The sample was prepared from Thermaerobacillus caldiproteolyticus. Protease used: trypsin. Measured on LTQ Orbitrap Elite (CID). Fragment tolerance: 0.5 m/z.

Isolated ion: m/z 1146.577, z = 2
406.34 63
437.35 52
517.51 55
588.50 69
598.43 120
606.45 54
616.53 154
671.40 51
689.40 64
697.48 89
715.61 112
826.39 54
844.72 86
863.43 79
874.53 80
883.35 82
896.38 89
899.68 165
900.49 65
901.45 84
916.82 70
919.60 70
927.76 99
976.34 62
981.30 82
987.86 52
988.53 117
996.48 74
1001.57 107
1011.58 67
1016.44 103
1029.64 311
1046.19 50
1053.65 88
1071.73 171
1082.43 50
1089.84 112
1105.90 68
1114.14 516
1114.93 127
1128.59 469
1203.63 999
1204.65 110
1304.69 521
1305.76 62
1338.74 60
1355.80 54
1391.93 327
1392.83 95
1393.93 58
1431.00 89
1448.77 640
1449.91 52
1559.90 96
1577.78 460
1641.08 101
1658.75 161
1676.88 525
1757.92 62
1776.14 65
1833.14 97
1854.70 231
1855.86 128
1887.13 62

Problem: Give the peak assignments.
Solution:
  406.34 y4
  606.45 y6
  1203.63 y11
  1304.69 y12
  1391.93 y13
  1448.77 y14
  1577.78 y15
  1676.88 y16
  1833.14 y18
  981.30 y20 2+
  1016.44 y21 2+
  616.53 b7
  715.61 b8
  844.72 b9
  901.45 b10
  988.53 b11
  598.43 b7-H2O
  697.48 b8-H2O
  826.39 b9-H2O
  1071.73 b12-H2O
  1089.84 b12 or y22 2+
  1204.65 y11 M+1
  1305.76 y12 M+1
  1392.83 y13 M+1
  1449.91 y14 M+1

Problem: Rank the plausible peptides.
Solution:
1. LFAGAGVVEGSTPEEELAETSAK (0.90)

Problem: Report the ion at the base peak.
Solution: That's y11 at m/z 1203.63, in other words the last 11 residues (PEEELAETSAK), charge 1+.

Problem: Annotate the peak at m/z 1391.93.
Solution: The peak at m/z 1391.93 belongs to y13, i.e. the last 13 residues (STPEEELAETSAK), charge 1+.

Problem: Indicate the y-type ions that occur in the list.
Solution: y4, y6, y11, y12, y13, y14, y15, y16, y18, y20 and y21.